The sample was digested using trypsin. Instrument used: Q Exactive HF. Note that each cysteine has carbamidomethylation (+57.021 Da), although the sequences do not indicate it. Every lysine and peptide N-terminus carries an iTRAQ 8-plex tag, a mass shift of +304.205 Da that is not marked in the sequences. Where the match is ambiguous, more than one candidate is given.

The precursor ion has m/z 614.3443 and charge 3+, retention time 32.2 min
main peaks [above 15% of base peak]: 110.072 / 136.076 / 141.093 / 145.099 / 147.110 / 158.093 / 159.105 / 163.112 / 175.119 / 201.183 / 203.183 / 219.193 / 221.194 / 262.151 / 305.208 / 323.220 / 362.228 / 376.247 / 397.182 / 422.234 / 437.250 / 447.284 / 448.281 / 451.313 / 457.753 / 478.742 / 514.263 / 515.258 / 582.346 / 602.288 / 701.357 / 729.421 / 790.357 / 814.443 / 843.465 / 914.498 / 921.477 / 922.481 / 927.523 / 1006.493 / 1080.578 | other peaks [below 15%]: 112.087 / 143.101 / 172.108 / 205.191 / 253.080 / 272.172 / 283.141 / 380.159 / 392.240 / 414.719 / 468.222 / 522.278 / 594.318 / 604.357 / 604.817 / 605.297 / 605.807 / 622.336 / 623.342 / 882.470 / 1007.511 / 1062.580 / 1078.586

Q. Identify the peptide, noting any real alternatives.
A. {"AAPGQNAILVSPQDR": "99%"}

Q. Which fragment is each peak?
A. 112.087 -> imm. R-NH3 | 158.093 -> y1-NH3+ | 175.119 -> y1+ | 283.141 -> PGQ internal | 376.247 -> b1+ | 397.182 -> PGQN internal | 447.284 -> b2+ | 468.222 -> PGQNA internal | 515.258 -> y4+ | 602.288 -> y5+ | 701.357 -> y6+ | 729.421 -> b5+ | 814.443 -> y7+ | 843.465 -> b6+ | 914.498 -> b7+ | 927.523 -> y8+

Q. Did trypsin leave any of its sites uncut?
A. None present.

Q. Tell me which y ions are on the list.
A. y1, y4, y5, y6, y7 and y8.

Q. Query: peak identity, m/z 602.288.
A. The ion at m/z 602.288 is y5+, corresponding to the last 5 residues (SPQDR), charge 1+.